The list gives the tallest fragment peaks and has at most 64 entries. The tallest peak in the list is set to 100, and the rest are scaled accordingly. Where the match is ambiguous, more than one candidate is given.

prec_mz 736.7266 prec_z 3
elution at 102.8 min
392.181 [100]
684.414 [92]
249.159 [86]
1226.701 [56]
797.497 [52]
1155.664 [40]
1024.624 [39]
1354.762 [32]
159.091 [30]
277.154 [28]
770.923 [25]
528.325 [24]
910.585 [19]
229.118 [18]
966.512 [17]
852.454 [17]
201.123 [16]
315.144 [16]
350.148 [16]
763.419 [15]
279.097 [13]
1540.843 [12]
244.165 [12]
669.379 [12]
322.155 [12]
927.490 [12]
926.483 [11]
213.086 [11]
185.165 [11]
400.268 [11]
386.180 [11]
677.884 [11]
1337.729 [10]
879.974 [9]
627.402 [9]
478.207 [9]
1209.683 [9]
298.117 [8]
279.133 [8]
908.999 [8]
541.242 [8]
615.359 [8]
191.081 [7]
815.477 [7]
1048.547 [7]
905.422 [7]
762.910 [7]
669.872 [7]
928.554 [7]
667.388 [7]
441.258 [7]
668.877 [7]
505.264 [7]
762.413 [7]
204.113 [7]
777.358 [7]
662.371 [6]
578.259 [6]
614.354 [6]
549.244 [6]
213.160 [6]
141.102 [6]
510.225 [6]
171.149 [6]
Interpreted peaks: 159.091 [imm(W)], 201.123 [int DL-CO], 229.118 [int DL], 244.165 [y2], 249.159 [a2], 277.154 [b2], 279.097 [int YD], 315.144 [int WQ], 322.155 [int YW-CO], 350.148 [int YW], 386.180 [int WQA], 392.181 [b3], 400.268 [y3], 441.258 [int GVQR], 478.207 [int YWQ], 505.264 [b4], 528.325 [y4], 549.244 [int YWQA], 578.259 [int DLYW], 667.388 [y6-NH3], 677.884 [y12++], 684.414 [y6], 762.413 [y13-NH3++], 762.910 [y13-NH3++ isotope], 770.923 [y13++], 797.497 [y7], 852.454 [y14++], 908.999 [y15++], 910.585 [y8], 966.512 [y16++], 1024.624 [y9], 1155.664 [y10], 1209.683 [y11-NH3], 1226.701 [y11], 1337.729 [y12-NH3], 1354.762 [y12], 1540.843 [y13]
Assignment: LYDLYWQAMNLLGVQRPK (0.99)
Modified residues: none | Elemental formula: C103H158N26O26S | Monoisotopic mass: 2207.1561 Da | Error: +0.8 ppm | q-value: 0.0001 | Precursor neutral mass: 2207.158 Da

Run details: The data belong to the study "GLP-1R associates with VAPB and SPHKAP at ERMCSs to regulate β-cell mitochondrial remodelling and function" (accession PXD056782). The sample comes from Rattus norvegicus. Sample details: material: beta cell line (insulinoma cells); extract: anti-FLAG co-immunoprecipitate, on-bead tryptic digest. The proteins underwent trypsin digestion. Instrument = Q Exactive; fragmentation = HCD.